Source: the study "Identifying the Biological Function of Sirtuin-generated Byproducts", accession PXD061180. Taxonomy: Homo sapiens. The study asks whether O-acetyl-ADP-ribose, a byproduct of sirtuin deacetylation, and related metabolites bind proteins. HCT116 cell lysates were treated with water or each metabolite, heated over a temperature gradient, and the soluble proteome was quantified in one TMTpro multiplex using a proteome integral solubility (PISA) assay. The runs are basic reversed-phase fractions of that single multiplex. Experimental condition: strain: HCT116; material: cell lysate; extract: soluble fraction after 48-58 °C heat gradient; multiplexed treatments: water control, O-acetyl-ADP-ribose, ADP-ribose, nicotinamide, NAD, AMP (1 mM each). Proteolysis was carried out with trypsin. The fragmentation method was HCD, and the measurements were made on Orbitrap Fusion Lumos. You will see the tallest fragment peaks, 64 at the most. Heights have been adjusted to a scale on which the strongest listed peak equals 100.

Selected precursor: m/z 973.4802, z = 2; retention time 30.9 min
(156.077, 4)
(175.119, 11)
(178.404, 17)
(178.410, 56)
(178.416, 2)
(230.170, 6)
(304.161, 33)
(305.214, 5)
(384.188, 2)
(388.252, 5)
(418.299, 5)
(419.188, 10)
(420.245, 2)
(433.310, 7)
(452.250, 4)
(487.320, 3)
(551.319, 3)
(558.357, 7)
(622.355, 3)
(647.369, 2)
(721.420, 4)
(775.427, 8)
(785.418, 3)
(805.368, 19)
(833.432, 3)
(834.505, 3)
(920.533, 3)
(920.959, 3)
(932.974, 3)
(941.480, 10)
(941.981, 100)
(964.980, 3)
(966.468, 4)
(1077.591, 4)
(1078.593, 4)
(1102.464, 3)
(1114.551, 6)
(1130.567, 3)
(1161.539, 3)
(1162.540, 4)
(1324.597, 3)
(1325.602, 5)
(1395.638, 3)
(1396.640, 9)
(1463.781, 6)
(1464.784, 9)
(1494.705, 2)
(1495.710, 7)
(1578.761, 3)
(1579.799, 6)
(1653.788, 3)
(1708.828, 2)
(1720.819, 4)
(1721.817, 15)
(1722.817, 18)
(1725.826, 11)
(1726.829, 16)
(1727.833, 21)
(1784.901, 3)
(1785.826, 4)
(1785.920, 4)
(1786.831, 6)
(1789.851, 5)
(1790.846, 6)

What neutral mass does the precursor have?
1944.946 Da, the result of (m/z minus 1.00728) times 2.

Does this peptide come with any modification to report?
Yes, this peptide has a TMTpro tag on the N-terminus and oxidation on M1.

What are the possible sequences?
- [+304.2071]-M[+15.9949]VAYLQDSALDDER 99%

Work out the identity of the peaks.
175.12 y1 +R, 304.16 y2 +E, 419.19 y3 +D, 805.37 y7, 1161.54 y10 +LQD, 1324.60 y11 +Y, 1395.64 y12 +A, 1494.71 y13 +V, 452.25 b1 +[+304.2071]-M[+15.9949], 551.32 b2 +V, 622.36 b3 +A, 785.42 b4 +Y, 487.32 b2-CH4SO, 558.36 b3-CH4SO, 721.42 b4-CH4SO, 834.51 b5-CH4SO, 1077.59 b7-CH4SO, 941.48 precursor-CH4SO(2+), 305.21 intact tag, 1078.59 b7-CH4SO iso1, 1162.54 y10 iso1, 1325.60 y11 iso1